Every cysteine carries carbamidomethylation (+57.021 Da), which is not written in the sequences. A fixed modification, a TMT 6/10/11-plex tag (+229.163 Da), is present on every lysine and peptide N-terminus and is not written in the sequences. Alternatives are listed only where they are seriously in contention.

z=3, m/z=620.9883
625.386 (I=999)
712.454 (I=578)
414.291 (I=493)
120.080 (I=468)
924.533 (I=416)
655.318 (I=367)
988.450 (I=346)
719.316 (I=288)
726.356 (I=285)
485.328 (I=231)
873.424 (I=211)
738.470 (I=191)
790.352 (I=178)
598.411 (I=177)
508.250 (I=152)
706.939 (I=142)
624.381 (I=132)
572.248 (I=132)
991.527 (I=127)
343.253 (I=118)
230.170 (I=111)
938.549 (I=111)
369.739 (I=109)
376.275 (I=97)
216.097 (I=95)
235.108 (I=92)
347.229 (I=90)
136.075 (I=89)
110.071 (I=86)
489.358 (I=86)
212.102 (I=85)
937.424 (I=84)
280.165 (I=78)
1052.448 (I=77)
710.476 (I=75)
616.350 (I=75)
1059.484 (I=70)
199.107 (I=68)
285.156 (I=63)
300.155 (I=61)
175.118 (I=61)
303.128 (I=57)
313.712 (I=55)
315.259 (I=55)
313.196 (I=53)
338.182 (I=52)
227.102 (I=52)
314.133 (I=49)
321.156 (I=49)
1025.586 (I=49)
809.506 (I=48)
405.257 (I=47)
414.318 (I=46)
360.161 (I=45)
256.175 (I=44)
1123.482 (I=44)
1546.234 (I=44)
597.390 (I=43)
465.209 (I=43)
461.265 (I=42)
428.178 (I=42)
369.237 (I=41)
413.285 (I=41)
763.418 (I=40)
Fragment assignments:
175.118 y1
338.182 y2
572.248 y4
719.316 y5
360.161 y5^2
790.352 y6
937.424 y7
1052.448 y8
1123.482 y9
343.253 b1
414.291 b2
625.386 b4
738.470 b5
809.506 b6
924.533 b7
321.156 y2-NH3
508.250 y4-CH4SO
655.318 y5-CH4SO
726.356 y6-CH4SO
873.424 y7-CH4SO
988.450 y8-CH4SO
1059.484 y9-CH4SO
315.259 a1
597.390 a4
710.476 a5
212.102 int PN
235.108 int FS
300.155 int LAD
120.080 Imm-F
136.075 Imm-Y
230.170 intact tag
First choice: IAPNLADFAFSM(+15.99)YR, 0.99
Molecular formula: C83[13C]4H130N19[15N]O23S
Monoisotopic mass: 1859.9443 Da
Precursor error: -0.7 ppm
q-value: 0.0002
Protein: Serpin domain-containing protein (SERPINA4, A0ABI7Y024)
Protein positions: 117-130
Organism: Felis catus
Residues the ladder does not order: P3-N4, S11-M12

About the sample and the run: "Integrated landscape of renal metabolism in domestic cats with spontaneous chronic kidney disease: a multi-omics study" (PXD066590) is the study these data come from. Sample origin: Felis catus. The sample: material: kidney medulla. Proteins were proteolysed with trypsin. Instrument: Orbitrap Fusion Lumos.